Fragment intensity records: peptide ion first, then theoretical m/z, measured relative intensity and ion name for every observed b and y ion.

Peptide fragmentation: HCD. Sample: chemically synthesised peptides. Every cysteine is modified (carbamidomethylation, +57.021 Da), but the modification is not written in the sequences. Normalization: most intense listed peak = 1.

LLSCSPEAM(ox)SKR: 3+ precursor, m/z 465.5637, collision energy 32
(175.1190 0.13) y1
(227.1754 0.36) b2
(303.2139 0.02) y2
(304.6629 0.06) y5^2
(314.2074 0.04) b3
(369.1842 0.02) y6^2
(390.2459 0.14) y3
(417.7105 0.89) y7^2
(461.2266 0.53) y8^2
(537.2814 0.10) y4
(541.2419 0.24) y9^2
(584.7579 0.65) y10^2
(608.3185 0.24) y5
(641.2999 0.17) y11^2
(737.3610 0.14) y6
(834.4138 1.00) y7
(921.4459 0.54) y8
(1081.4764 0.03) y9

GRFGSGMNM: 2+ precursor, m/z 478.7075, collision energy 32
(150.0583 0.55) y1
(214.1299 0.08) b2
(264.1013 0.25) y2
(281.6403 0.02) b6^2
(347.1605 0.03) b7^2
(361.1983 0.02) b3
(418.2197 0.06) b4
(505.2518 0.14) b5
(562.2732 1.00) b6
(693.3137 0.86) b7
(807.3566 0.69) b8

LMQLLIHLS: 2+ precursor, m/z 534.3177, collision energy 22
(106.0499 0.10) y1
(219.1339 0.15) y2
(245.1318 0.40) b2
(291.6841 0.04) y5^2
(356.1928 0.30) y3
(373.1904 0.35) b3
(412.2554 0.44) y7^2
(425.2544 0.09) b7^2
(469.2769 0.34) y4
(477.7757 0.23) y8^2
(481.7964 0.05) b8^2
(486.2745 0.16) b4
(582.3610 0.37) y5
(599.3585 0.17) b5
(695.4450 0.52) y6
(712.4426 0.11) b6
(823.5036 1.00) y7
(849.5015 0.18) b7
(954.5441 0.15) y8

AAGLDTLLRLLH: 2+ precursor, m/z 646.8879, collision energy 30
(143.0815 0.05) b2
(156.0768 1.00) y1
(200.1030 0.21) b3
(269.1608 0.16) y2
(313.1870 0.07) b4
(428.2140 0.11) b5
(456.2691 0.11) b9^2
(538.3460 0.21) y4
(547.3400 0.07) y9^2
(575.8508 0.42) y10^2
(611.3693 0.13) y11^2
(651.4301 0.21) y5
(764.5141 0.13) y6
(865.5618 0.32) y7
(911.5309 0.08) b9
(980.5887 0.64) y8
(1024.6150 0.12) b10
(1137.6990 0.54) b11
(1150.6942 0.15) y10

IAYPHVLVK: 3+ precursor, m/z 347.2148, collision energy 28
(147.1128 0.24) y1
(185.1284 0.06) b2
(246.1812 0.09) y2
(291.6554 0.01) b5^2
(298.2000 0.26) y5^2
(346.7263 1.00) y6^2
(359.2653 0.13) y3
(428.2580 0.09) y7^2
(447.2658 0.34) b8^2
(458.3337 0.24) y4
(463.7766 0.01) y8^2
(595.3926 0.26) y5
(681.3719 0.05) b6
(692.4454 0.74) y6

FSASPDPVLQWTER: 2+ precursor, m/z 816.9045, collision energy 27
(175.1190 0.05) y1
(235.1077 0.24) b2
(304.1616 0.04) y2
(306.1448 0.14) b3
(393.1768 0.34) b4
(405.2092 0.11) y3
(490.2296 0.02) b5
(514.7798 0.39) y8^2
(572.2933 0.05) y9^2
(591.2885 0.20) y4
(605.2566 0.10) b6
(620.8196 0.73) y10^2
(664.3357 0.34) y11^2
(699.8542 0.04) y12^2
(702.3093 0.02) b7
(719.3471 0.22) y5
(743.3702 0.03) y13^2
(801.3777 0.04) b8
(832.4312 0.23) y6
(914.4618 0.02) b9
(931.4996 0.04) y7
(1028.5524 0.74) y8
(1042.5204 0.02) b10
(1143.5793 0.12) y9
(1240.6321 1.00) y10
(1327.6641 0.13) y11
(1398.7012 0.06) y12
(1485.7333 0.01) y13

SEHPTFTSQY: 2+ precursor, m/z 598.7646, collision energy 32
(182.0812 1.00) y1
(217.0819 0.14) b2
(310.1397 0.12) y2
(354.1408 0.91) b3
(397.1718 0.03) y3
(400.6823 0.16) b7^2
(444.1983 0.04) b8^2
(451.1936 0.06) b4
(508.2276 0.01) b9^2
(552.2413 0.26) b5
(645.2878 0.03) y5
(699.3097 0.48) b6
(800.3574 0.38) b7
(887.3893 0.18) b8
(1015.4479 0.19) b9

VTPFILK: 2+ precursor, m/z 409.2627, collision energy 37
(147.1128 0.67) y1
(201.1234 0.47) b2
(260.1969 1.00) y2
(309.2047 0.22) y5^2
(373.2809 0.43) y3
(520.3494 0.37) y4
(617.4021 0.28) y5
(718.4498 0.03) y6

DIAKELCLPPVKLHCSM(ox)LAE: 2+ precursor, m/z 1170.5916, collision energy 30
(229.1183 0.22) b2
(300.1554 0.16) b3
(428.2504 0.16) b4
(557.2930 0.62) b5
(602.2966 0.14) y10^2
(670.3770 0.51) b6
(807.9554 0.08) b14^2
(830.4077 0.43) b7
(863.3386 0.27) y7
(887.9708 0.11) b15^2
(892.4488 0.05) y15^2
(931.4868 0.11) b16^2
(943.4918 1.00) b8
(976.4227 0.14) y8
(1005.0045 0.16) b17^2
(1021.0176 0.14) y17^2
(1040.5444 0.22) b9
(1056.5361 0.16) y18^2
(1061.5465 0.27) b18^2
(1097.0651 0.49) b19^2
(1104.5176 0.19) y9
(1113.0781 0.24) y19^2
(1236.6656 0.16) b11
(1300.6388 0.11) y11
(1364.7606 0.08) b12
(1397.6915 0.73) y12

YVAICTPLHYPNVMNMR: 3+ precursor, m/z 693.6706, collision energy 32
(175.1190 0.05) y1
(263.1390 0.61) b2
(306.1594 0.02) y2
(334.1761 0.32) b3
(420.2024 0.03) y3
(431.2071 0.02) y7^2
(447.2602 0.02) b4
(512.7388 0.02) y8^2
(551.2429 0.08) y4
(581.2682 0.19) y9^2
(637.8102 0.02) y10^2
(650.3113 0.02) y5
(686.3367 0.32) y11^2
(715.3503 0.01) b12^2
(736.8605 0.14) y12^2
(764.3542 0.04) y6
(816.8758 0.27) y13^2
(861.4070 1.00) y7
(873.4178 0.15) y14^2
(887.4262 0.02) b15^2
(908.9364 0.57) y15^2
(958.4706 0.07) y16^2
(1024.4703 0.48) y8
(1161.5292 0.24) y9
(1274.6133 0.06) y10
(1371.6660 0.28) y11
(1472.7137 0.03) y12
(1632.7444 0.01) y13

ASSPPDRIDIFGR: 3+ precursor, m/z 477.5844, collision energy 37
(159.0764 0.06) b2
(175.1190 0.07) y1
(232.1404 0.03) y2
(379.2088 0.06) y3
(438.7561 0.22) y7^2
(492.2929 0.21) y4
(496.2696 0.07) y8^2
(544.7960 1.00) y9^2
(593.3224 0.37) y10^2
(607.3198 0.05) y5
(636.8384 0.18) y11^2
(680.3544 0.09) y12^2
(720.4039 0.05) y6